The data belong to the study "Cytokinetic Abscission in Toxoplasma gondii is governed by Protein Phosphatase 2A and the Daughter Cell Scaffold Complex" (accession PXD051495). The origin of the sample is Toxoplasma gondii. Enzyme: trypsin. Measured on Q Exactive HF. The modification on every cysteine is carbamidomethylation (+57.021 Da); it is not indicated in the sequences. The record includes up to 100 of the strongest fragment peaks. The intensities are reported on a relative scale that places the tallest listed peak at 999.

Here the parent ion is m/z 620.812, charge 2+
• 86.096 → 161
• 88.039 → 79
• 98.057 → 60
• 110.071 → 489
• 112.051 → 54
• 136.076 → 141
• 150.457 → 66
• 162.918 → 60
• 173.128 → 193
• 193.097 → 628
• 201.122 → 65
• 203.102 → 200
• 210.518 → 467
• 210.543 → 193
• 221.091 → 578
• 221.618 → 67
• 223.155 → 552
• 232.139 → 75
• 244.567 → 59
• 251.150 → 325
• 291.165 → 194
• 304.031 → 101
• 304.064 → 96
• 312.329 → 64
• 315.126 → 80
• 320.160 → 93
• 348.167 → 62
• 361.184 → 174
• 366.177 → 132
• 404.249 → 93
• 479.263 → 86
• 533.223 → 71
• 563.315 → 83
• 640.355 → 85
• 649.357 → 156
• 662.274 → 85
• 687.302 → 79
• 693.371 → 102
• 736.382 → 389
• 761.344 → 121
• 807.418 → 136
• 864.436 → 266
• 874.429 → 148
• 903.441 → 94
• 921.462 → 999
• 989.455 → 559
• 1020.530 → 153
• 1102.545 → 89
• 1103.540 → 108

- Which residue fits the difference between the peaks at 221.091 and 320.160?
  The residue mass of valine (V) is 99.068, which matches the gap of 99.069.

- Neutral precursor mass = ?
  Multiplying (m/z − 1.00728) by 2 gives a neutral mass of 1239.609 Da.

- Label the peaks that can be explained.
  291.165 = y3+ | 404.249 = y4+ | 736.382 = y8+ | 807.418 = y9+ | 864.436 = y10+ | 921.462 = y11+ | 1020.530 = y12+ | 221.091 = b2+ | 320.160 = b3+ | 193.097 = a2+ | 173.128 = LS-CO internal | 201.122 = LS internal | 86.096 = immonium L/I | 136.076 = immonium Y

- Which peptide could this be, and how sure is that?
  GYVGGASSSALSGK (almost certain, 99%)

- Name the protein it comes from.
  non-specific serine/threonine protein kinase (TGRH88_068290, A0A7J6K2G1), residues 199 to 212; it is shared, with other genes numbering 1.

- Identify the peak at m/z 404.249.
  Assignment for m/z 404.249: y4+, i.e. the last 4 residues (LSGK), charge 1+.